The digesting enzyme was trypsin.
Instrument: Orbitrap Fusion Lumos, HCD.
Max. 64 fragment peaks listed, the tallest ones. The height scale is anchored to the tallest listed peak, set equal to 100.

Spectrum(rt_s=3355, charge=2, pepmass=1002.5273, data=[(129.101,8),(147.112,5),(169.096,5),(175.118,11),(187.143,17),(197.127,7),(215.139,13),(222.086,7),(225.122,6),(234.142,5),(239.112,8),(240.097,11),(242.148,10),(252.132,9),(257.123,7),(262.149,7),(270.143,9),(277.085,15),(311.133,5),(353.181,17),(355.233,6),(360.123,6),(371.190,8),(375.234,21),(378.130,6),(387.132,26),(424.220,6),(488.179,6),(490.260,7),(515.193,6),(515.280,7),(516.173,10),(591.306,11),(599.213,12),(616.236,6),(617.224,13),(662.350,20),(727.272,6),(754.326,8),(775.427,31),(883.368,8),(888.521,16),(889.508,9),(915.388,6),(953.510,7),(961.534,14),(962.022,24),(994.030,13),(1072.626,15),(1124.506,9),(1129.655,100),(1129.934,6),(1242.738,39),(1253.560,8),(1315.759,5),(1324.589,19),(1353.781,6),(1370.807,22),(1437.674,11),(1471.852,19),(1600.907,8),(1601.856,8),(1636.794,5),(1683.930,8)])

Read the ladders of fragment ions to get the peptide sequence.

Precursor neutral mass is 2003.040 Da (m/z 1002.5273, charge state 2+).

y-ion ladder, read starting at the C-terminus, from H2O plus a proton (19.018):
y1 175.118: +156.100 = R
y2 262.149: +87.031 = S
y3 375.234: +113.085 = L/I
y4 490.260: +115.026 = D
y5 591.306: +101.046 = T
y6 662.350: +71.044 = A
y7 775.427: +113.077 = L/I
y8 888.521: +113.094 = L/I
y10 1072.626: +184.105 = a gap consistent with A + L/I
y11 1129.655: +57.029 = G
y12 1242.738: +113.083 = L/I
y13 1370.807: +128.069 = Q
y14 1471.852: +101.045 = T
y15 1600.907: +129.055 = E
From the final y ion to the whole peptide (MH+): 403.14 = residues not identified by this step

Result: <403.14>ETQLG<184.105>LLATDLSR, incomplete where a mass is shown. L = Leu or Ile.

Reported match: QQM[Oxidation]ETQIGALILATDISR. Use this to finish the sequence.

Gap 403.14 -> QQM[Oxidation] (403.153)
Gap 184.105 -> AL (184.121)
Calculated mass 2003.036 Da; observed 2003.040 Da.

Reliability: 99%
Matched peaks:
m/z 175.118: y1
m/z 262.149: y2
m/z 375.234: y3
m/z 490.260: y4
m/z 591.306: y5
m/z 662.350: y6
m/z 775.427: y7
m/z 888.521: y8
m/z 1072.626: y10
m/z 1129.655: y11
m/z 1242.738: y12
m/z 1370.807: y13
m/z 1471.852: y14
m/z 1600.907: y15
m/z 257.123: b2
m/z 1353.781: y13-17
m/z 1683.930: y16-64
m/z 239.112: b2-18
m/z 240.097: b2-17
m/z 387.132: b3-17
m/z 515.193: b4-18
m/z 516.173: b4-17
m/z 616.236: b5-18
m/z 617.224: b5-17
m/z 915.388: b8-17
m/z 994.030: precursor-17^2
m/z 242.148: int. QI
m/z 277.085: int. M[Oxidation]E
m/z 355.233: int. IGAL
m/z 360.123: int. M[Oxidation]ET-18
m/z 378.130: int. M[Oxidation]ET